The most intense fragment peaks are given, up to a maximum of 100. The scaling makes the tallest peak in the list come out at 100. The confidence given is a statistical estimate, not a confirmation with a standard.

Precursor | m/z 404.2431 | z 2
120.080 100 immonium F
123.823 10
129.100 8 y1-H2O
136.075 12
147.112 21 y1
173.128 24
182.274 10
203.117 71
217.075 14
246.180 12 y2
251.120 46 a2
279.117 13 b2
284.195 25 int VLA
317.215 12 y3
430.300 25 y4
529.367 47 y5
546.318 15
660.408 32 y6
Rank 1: FMVLAVK
Est. probability: 0.99
Modifications: none
Formula: C39H66N8O8S
Calculated monoisotopic mass: 806.4724 Da
Precursor mass error: -1.0 ppm
Explained intensity: 69%
Cleavages seen: 6 of 6
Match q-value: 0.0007
Measured neutral mass: 806.472 Da

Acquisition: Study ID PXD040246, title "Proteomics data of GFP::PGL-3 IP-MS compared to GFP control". This one is from Caenorhabditis elegans. Recorded for this sample: material: embryos; treatment: heat stress (26 °C); extract: GFP-Trap immunoprecipitation. Enzyme used for proteolysis: trypsin. The mass spectrometer used was Orbitrap Exploris 480, with HCD as the fragmentation method.